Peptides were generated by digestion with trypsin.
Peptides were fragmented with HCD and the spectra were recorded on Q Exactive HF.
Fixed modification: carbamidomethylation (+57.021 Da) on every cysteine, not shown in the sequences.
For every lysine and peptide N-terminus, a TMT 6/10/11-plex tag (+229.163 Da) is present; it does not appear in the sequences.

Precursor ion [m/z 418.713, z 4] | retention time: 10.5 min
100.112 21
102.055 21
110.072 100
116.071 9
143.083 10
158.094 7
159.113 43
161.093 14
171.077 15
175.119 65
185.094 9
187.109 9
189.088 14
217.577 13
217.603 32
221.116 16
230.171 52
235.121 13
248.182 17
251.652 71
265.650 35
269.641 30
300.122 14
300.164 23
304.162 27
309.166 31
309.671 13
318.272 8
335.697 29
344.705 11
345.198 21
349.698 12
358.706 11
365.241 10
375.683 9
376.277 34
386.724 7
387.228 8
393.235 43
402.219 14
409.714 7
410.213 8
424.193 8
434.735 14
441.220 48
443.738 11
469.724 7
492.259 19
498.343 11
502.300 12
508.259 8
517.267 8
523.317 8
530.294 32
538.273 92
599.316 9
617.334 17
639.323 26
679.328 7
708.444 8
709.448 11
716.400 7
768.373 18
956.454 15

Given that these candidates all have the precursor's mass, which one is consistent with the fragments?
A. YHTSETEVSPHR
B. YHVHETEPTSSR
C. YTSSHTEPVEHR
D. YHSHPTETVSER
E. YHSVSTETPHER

It is E, YHSVSTETPHER. Matched b and y ions: 4 for A, 4 for B, 4 for C, 7 for D and 18 for E.

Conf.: 99%
What each peak is:
  175.119 y1
  304.162 y2
  441.220 y3
  221.116 y3(2+)
  538.273 y4
  269.641 y4(2+)
  639.323 y5
  768.373 y6
  956.454 y8
  393.235 b1
  530.294 b2
  265.650 b2(2+)
  617.334 b3
  309.166 b3(2+)
  716.400 b4
  358.706 b4(2+)
  402.219 b5(2+)
  517.267 b7(2+)
  158.094 y1-17
  424.193 y3-17
  375.683 y6-18(2+)
  469.724 y8-18(2+)
  599.316 b3-18
  300.164 b3-18(2+)
  349.698 b4-18(2+)
  443.738 b6-18(2+)
  508.259 b7-18(2+)
  365.241 a1
  502.300 a2
  159.113 int(SV-28)
  161.093 int(ST-28)
  171.077 int(ST-18)
  187.109 int(SV)
  189.088 int(ST)
  235.121 int(PH)
  102.055 E immonium
  110.072 H immonium
  230.171 cleaved tag